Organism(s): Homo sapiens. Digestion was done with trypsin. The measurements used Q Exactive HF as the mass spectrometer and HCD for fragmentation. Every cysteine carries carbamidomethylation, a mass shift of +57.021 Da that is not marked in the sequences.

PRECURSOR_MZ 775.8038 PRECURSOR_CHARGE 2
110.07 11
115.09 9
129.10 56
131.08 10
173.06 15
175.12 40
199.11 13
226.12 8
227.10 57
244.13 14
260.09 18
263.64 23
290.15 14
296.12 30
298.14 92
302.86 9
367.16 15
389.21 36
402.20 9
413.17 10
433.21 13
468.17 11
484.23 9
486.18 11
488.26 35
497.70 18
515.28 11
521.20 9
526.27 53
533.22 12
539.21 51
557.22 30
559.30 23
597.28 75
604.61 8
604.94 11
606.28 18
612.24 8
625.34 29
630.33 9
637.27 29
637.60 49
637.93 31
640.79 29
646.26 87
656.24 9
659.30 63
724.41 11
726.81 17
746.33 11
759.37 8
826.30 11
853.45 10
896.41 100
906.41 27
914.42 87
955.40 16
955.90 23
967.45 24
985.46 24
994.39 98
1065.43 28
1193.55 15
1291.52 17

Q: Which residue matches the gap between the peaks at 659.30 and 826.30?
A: A residue mass of 167.00, that of serine (S) with phosphorylation, matches the observed gap of 167.00.

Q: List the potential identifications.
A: DGSPEAPAS[+79.9663]PEREE
How sure: 99%

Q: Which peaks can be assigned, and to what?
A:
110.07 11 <?>
115.09 9 <?>
129.10 56 <?>
131.08 10 <?>
173.06 15 <b2>
175.12 40 <?>
199.11 13 <PE-CO internal>
226.12 8 <?>
227.10 57 <PE internal>
244.13 14 <?>
260.09 18 <b3>
263.64 23 <?>
290.15 14 <?>
296.12 30 <?>
298.14 92 <PEA internal>
302.86 9 <?>
367.16 15 <?>
389.21 36 <?>
402.20 9 <?>
413.17 10 <?>
433.21 13 <y3>
468.17 11 <b5-H2O>
484.23 9 <y9-H3PO4^2>
486.18 11 <b5>
488.26 35 <?>
497.70 18 <y8^2>
515.28 11 <?>
521.20 9 <?>
526.27 53 <?>
533.22 12 <y9^2>
539.21 51 <b6-H2O>
557.22 30 <b6>
559.30 23 <?>
597.28 75 <y11-H3PO4^2>
604.61 8 <?>
604.94 11 <?>
606.28 18 <?>
612.24 8 <?>
625.34 29 <?>
630.33 9 <?>
637.27 29 <y11-H2O^2>
637.60 49 <?>
637.93 31 <?>
640.79 29 <y12-H3PO4^2>
646.26 87 <y11^2>
656.24 9 <?>
659.30 63 <y5>
724.41 11 <?>
726.81 17 <p-H3PO4^2>
746.33 11 <?>
759.37 8 <?>
826.30 11 <y6>
853.45 10 <?>
896.41 100 <y8-H3PO4>
906.41 27 <?>
914.42 87 <?>
955.40 16 <?>
955.90 23 <?>
967.45 24 <y9-H3PO4>
985.46 24 <?>
994.39 98 <y8>
1065.43 28 <y9>
1193.55 15 <y11-H3PO4>
1291.52 17 <y11>